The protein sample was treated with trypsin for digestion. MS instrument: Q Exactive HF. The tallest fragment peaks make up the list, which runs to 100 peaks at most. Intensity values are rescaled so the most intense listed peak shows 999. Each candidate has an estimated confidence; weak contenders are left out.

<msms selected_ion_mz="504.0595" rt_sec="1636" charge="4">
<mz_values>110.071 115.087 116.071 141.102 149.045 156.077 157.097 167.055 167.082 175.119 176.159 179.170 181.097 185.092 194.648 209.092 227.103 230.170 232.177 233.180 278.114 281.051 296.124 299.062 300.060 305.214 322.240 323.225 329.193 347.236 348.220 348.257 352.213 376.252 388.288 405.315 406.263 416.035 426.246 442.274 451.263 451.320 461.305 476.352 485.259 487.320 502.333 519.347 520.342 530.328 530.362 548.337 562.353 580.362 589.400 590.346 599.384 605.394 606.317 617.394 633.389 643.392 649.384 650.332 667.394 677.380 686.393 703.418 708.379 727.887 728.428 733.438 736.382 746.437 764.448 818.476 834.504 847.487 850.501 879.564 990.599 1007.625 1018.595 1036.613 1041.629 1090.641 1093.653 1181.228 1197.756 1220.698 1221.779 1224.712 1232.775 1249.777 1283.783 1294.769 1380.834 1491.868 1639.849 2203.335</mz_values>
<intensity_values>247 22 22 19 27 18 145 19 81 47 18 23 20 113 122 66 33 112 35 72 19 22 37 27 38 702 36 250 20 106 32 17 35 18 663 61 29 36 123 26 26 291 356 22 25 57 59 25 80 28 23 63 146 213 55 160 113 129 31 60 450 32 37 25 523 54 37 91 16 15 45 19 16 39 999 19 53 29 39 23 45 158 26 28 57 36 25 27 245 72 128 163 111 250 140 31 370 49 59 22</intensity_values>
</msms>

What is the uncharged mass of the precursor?
2012.209 Da = 4 × (m/z − 1.00728).

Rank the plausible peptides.
  AK(+304.21)EPSK(+304.21)PSEK(+304.21) | high

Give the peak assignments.
305.214: whole tag, 451.320: y1, 476.352: a2, 487.320: b2-NH3, 562.353: y2-H2O, 580.362: y2, 599.384: int PSK(+304.21)-H2O, 605.394: a3, 617.394: int PSK(+304.21), 633.389: b3, 649.384: y3-H2O, 667.394: y3, 746.437: y4-H2O, 764.448: y4, 1221.779: a6, 1249.777: b6, 1283.783: y6, 1380.834: y7, 1491.868: y8-H2O

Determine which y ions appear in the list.
y1, y2, y3, y4, y6 and y7.